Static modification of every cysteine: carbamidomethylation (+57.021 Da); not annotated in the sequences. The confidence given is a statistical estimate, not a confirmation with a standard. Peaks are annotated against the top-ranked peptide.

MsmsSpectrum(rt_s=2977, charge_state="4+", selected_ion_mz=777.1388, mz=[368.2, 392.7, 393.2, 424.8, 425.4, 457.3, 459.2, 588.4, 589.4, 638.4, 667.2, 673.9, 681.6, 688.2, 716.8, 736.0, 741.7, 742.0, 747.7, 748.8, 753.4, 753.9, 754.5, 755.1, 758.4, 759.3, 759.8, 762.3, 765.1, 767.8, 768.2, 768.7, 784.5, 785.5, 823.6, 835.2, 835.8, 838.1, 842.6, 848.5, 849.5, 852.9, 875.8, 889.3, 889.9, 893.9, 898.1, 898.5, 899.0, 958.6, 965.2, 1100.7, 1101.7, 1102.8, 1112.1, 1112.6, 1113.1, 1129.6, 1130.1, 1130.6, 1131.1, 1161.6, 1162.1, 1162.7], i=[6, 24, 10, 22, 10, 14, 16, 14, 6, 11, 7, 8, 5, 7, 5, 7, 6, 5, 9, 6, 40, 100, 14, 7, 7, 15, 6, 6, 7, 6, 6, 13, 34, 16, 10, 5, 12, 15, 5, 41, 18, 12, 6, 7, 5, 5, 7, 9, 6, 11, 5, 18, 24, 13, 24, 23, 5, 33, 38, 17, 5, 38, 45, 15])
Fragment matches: 848.5 [b8], 753.4 [y19(3+)], 1161.6 [b21(2+)], 784.5 [y6], 1129.6 [y19(2+)], 392.7 [y6(2+)], 1112.1 [b20(2+)], 424.8 [b8(2+)], 849.5 [b8 iso1], 785.5 [y6 iso1], 588.4 [y4], 638.4 [b6], 823.6 [y21(3+)], 425.4 [y3], 589.4 [y4 iso1], 893.9 [y15(2+)]
Ranked matches:
  GRPPTEPLPDGW(ox)IM(ox)TFHNSGVPVYLHR	very weak
  GRPPTEPLP(ox)DGWIM(ox)TFHNSGVPVYLHR	very weak
Measured neutral mass: 3104.526 Da

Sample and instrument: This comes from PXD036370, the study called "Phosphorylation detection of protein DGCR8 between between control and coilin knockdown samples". The sample derives from Homo sapiens. Recorded for this sample: material: DGCR8 protein gel band; genotype: coilin knockdown; extract: in-gel tryptic digest. The peptides come from proteins digested with trypsin. Acquisition details: instrument Orbitrap Fusion, fragmentation CID. Fragment m/z values are accurate only to about 0.5.